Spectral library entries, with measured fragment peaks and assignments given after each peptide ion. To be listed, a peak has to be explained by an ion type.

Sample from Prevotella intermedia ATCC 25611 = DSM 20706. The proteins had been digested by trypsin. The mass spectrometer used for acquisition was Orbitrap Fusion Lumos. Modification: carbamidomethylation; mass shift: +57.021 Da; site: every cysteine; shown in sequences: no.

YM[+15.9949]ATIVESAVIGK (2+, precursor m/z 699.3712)
moz:129.102 | y:15 | annotation:y1-H2O
moz:136.076 | y:61 | annotation:imm. Y
moz:147.113 | y:13 | annotation:y1
moz:186.123 | y:8 | annotation:y2-H2O
moz:191.085 | y:7 | annotation:internal M[+15.9949]A-CO
moz:204.134 | y:34 | annotation:y2
moz:219.080 | y:14 | annotation:internal M[+15.9949]A
moz:247.108 | y:25 | annotation:b2-CH4SO
moz:311.106 | y:86 | annotation:b2
moz:317.219 | y:38 | annotation:y3
moz:318.145 | y:14 | annotation:b3-CH4SO
moz:382.144 | y:30 | annotation:b3
moz:387.188 | y:10 | annotation:internal VESA
moz:416.287 | y:19 | annotation:y4
moz:465.181 | y:24 | annotation:b4-H2O
moz:483.192 | y:20 | annotation:b4
moz:487.325 | y:9 | annotation:y5
moz:574.357 | y:23 | annotation:y6
moz:578.265 | y:8 | annotation:b5-H2O
moz:667.372 | y:18 | annotation:prec-CH4SO^2
moz:703.399 | y:40 | annotation:y7
moz:802.467 | y:77 | annotation:y8
moz:915.551 | y:39 | annotation:y9
moz:1016.598 | y:49 | annotation:y10
moz:1069.625 | y:11 | annotation:y11-H2O
moz:1087.636 | y:100 | annotation:y11
Probability: 0.99

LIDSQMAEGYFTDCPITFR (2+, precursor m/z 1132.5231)
moz:120.080 | y:5 | annotation:imm. F
moz:175.119 | y:18 | annotation:y1
moz:199.180 | y:34 | annotation:a2
moz:201.087 | y:5 | annotation:internal AE
moz:203.066 | y:9 | annotation:internal DS
moz:203.085 | y:5 | annotation:internal MA
moz:216.098 | y:12 | annotation:internal SQ
moz:227.175 | y:21 | annotation:b2
moz:313.114 | y:19 | annotation:internal DSQ-H2O
moz:322.187 | y:11 | annotation:y2
moz:331.125 | y:18 | annotation:internal DSQ
moz:342.203 | y:14 | annotation:b3
moz:347.139 | y:6 | annotation:internal SQM
moz:371.175 | y:7 | annotation:internal CPI
moz:423.235 | y:21 | annotation:y3
moz:429.234 | y:6 | annotation:b4
moz:444.209 | y:10 | annotation:internal IDSQ
moz:462.166 | y:12 | annotation:internal DSQM
moz:539.283 | y:5 | annotation:b5-H2O
moz:557.293 | y:8 | annotation:b5
moz:616.345 | y:7 | annotation:y5-NH3
moz:633.372 | y:29 | annotation:y5
moz:688.332 | y:6 | annotation:b6
moz:793.403 | y:100 | annotation:y6
moz:908.429 | y:17 | annotation:y7
moz:1009.477 | y:32 | annotation:y8
moz:1156.546 | y:53 | annotation:y9
moz:1319.609 | y:24 | annotation:y10
moz:1376.628 | y:75 | annotation:y11
moz:1487.662 | y:9 | annotation:y12-H2O
moz:1505.673 | y:43 | annotation:y12
moz:1576.710 | y:44 | annotation:y13
moz:1707.749 | y:32 | annotation:y14
Probability: 0.99